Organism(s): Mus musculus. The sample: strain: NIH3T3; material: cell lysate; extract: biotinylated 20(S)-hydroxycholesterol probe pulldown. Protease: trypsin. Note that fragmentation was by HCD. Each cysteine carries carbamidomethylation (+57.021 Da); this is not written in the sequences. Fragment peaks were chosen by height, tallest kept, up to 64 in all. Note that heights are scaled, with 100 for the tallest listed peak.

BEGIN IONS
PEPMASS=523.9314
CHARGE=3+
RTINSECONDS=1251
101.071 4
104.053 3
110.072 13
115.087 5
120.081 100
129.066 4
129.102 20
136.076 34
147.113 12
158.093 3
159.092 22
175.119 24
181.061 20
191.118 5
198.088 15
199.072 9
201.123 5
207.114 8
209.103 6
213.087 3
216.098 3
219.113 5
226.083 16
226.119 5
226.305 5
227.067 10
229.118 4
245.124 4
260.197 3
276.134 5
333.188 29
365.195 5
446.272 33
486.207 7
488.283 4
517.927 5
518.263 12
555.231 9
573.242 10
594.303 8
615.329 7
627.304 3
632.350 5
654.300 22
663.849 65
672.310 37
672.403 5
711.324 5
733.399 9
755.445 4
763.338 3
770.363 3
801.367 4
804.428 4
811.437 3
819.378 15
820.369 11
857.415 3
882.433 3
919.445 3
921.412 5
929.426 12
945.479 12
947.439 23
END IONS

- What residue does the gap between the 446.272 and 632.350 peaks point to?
  The gap amounts to 186.078; the matching residue is tryptophan (W) at residue mass 186.079.

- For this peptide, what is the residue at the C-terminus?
  R (arginine).

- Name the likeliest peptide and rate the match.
  QDPQRPDTWLASR
Confidence in the match: 0.99
Other possibilities: none in contention

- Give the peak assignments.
  101.071 = a1+, 158.093 = y1-NH3+, 159.092 = imm. W, 175.119 = y1+, 216.098 = a2+, 226.083 = b2-H2O+, 227.067 = b2-NH3+, 245.124 = y2-NH3+, 333.188 = y3+, 446.272 = y4+, 517.927 = prec-H2O+++, 594.303 = PQRPD internal, 615.329 = y10++, 632.350 = y5+, 663.849 = y11++, 733.399 = y6+, 819.378 = b7-H2O+, 921.412 = b8-NH3+, 945.479 = y8+

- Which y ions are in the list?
  y1, y3, y4, y5, y6, y8, y10 and y11.

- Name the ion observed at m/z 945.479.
  The m/z 945.479 peak is y8+, meaning the last 8 residues (PDTWLASR), charge 1+.

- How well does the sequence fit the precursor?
  Referenced to the computed m/z of 523.9305, the error is +1.8 ppm.